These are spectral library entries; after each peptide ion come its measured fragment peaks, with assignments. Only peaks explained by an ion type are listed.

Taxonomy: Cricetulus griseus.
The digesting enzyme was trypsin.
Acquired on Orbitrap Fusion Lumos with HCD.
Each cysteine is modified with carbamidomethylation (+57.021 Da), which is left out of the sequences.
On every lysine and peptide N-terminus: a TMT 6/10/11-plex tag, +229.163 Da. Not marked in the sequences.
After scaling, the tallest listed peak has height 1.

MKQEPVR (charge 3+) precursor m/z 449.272
158.09|0.13 [y1-NH3] 175.12|1.00 [y1] 230.17|0.89 [whole tag] 354.21|0.15 [y3-NH3] 359.74|0.18 [b2 2+] 361.21|0.08 [b1] 371.24|0.41 [y3] 423.77|0.21 [b3 2+]
488.29|0.27 [b4 2+]
Estimated confidence: 98%

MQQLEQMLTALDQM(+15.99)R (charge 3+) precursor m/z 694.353
175.12|0.29 [y1] 230.17|0.40 [whole tag] 361.21|0.17 [b1] 386.22|0.31 [y3-CH4SO] 450.21|0.11 [y3] 489.27|0.37 [b2] 501.24|0.18 [y4-CH4SO] 565.24|0.13 [y4]
589.33|0.13 [a3] 614.33|0.24 [y5-CH4SO] 617.33|1.00 [b3] 678.32|0.13 [y5] 685.36|0.30 [y6-CH4SO] 702.42|0.09 [a4] 730.41|0.52 [b4] 749.36|0.12 [y6]
786.41|0.59 [y7-CH4SO] 850.41|0.18 [y7] 859.45|0.63 [b5] 899.49|0.26 [y8-CH4SO] 959.52|0.10 [a6] 987.51|0.58 [b6] 1030.53|0.11 [y9-CH4SO] 1118.55|0.12 [b7]
Estimated confidence: 99%

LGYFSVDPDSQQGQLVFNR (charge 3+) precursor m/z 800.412
120.08|0.36 [immonium F] 136.08|0.13 [immonium Y] 175.12|0.31 [y1] 185.09|0.09 [int DP-CO] 186.09|0.10 [int QG] 213.09|0.22 [int DP] 230.17|1.00 [whole tag] 272.14|0.13 [y2-NH3]
289.16|0.10 [y2] 315.26|0.14 [a1] 343.26|0.18 [b1] 400.28|0.16 [b2] 436.23|0.33 [y3] 535.30|0.19 [y4] 535.34|0.13 [a3] 563.34|0.37 [b3]
648.38|0.20 [y5] 682.41|0.15 [a4] 710.41|0.32 [b4] 769.45|0.10 [a5] 779.43|0.20 [b5-H2O] 797.44|0.39 [b5] 833.46|0.50 [y7] 868.51|0.12 [a6]
896.51|0.15 [b6] 944.50|0.10 [y8-NH3] 961.52|0.27 [y8] 1011.54|0.86 [b7] 1176.61|0.19 [y10] 1388.69|0.13 [y12]
Estimated confidence: 99%

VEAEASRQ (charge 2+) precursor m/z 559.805
147.08|0.24 [y1] 230.17|1.00 [whole tag] 286.15|0.21 [y2-NH3] 301.24|0.26 [a1] 329.24|0.18 [b1] 458.28|0.26 [b2] 461.25|0.22 [y4] 529.32|0.17 [b3]
658.36|0.48 [b4] 661.33|0.15 [y6] 729.40|0.23 [b5]
Estimated confidence: 99%